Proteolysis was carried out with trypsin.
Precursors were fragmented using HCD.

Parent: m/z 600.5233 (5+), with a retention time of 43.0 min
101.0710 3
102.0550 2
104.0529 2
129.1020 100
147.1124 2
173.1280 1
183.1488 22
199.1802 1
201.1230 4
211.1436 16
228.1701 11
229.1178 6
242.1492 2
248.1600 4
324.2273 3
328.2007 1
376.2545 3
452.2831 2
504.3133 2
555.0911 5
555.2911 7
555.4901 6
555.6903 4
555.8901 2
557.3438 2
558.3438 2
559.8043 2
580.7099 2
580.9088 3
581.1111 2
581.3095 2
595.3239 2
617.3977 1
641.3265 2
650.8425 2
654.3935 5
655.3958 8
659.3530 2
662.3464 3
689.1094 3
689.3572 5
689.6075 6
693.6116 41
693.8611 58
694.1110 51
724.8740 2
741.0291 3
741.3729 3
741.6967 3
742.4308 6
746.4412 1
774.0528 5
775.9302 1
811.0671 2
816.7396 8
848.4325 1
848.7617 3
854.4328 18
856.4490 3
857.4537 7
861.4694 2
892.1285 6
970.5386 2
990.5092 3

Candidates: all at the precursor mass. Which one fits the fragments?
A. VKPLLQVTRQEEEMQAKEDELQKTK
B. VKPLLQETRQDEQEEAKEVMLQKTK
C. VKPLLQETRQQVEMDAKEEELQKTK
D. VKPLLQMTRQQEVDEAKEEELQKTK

A fits best. b and y ions matched in the spectrum: 19 for A, 10 for B, 11 for C and 11 for D.

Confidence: near certain, 99%
Ion assignments:
101.0710: imm. Q
102.0550: imm. E
104.0529: imm. M
129.1020: y1-H2O
147.1124: y1
211.1436: b2-NH3
228.1701: b2
248.1600: y2
324.2273: int PLL
376.2545: y3
452.2831: int PLLQ
504.3133: y4
555.0911: y23^5
555.2911: y23^5 isotope
555.4901: y23^5 2nd isotope
555.6903: y23^5 3rd isotope
559.8043: y9++
580.7099: y24^5
580.9088: y24^5 isotope
581.1111: y24^5 2nd isotope
581.3095: y24^5 3rd isotope
595.3239: y10++
617.3977: y5
650.8425: y11-NH3++
659.3530: y11++
724.8740: y12++
741.0291: y18+++
746.4412: y6
774.0528: y19+++
775.9302: b13++
816.7396: y20+++
854.4328: y21+++
861.4694: y7
892.1285: y22+++
990.5092: y8